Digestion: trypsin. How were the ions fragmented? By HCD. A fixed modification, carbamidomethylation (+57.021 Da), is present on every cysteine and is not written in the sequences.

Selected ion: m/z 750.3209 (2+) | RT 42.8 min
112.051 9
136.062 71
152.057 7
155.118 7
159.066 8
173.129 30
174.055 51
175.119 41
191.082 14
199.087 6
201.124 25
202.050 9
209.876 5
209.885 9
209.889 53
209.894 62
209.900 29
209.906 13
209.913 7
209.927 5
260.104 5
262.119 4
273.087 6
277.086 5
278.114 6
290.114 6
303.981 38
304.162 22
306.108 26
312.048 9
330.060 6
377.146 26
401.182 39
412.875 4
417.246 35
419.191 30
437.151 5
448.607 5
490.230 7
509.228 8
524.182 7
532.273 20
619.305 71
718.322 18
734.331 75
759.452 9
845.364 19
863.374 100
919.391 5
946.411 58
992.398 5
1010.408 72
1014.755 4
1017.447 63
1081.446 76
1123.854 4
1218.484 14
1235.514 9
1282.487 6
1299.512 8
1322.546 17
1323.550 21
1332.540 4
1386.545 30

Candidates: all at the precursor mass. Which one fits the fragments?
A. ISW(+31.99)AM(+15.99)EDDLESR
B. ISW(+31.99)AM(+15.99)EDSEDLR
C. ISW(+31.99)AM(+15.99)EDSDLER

Option C, ISW(+31.99)AM(+15.99)EDSDLER. Count of matched b and y ions: 11 for A, 12 for B and 14 for C.

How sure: probable, 90%
Fragment assignments:
ion	m/z
a2	173.129
y1	175.119
b2	201.124
int(W(+31.99)A-28)	262.119
int(M(+15.99)E)	277.086
int(SW(+31.99)-28)	278.114
int(W(+31.99)A)	290.114
y2	304.162
int(SW(+31.99))	306.108
int(SW(+31.99)A)	377.146
b3-18	401.182
y3	417.246
b3	419.191
int(W(+31.99)AM(+15.99))	437.151
b4	490.230
int(SW(+31.99)AM(+15.99))	524.182
y4	532.273
y5	619.305
p-64^2	718.322
y6	734.331
y7-18	845.364
y7	863.374
y8-64	946.411
y8-18	992.398
y8	1010.408
y9-64	1017.447
y9	1081.446
y10-64	1235.514
y10-17	1282.487
y10	1299.512
y11-64	1322.546
y11-64+i	1323.550
y11	1386.545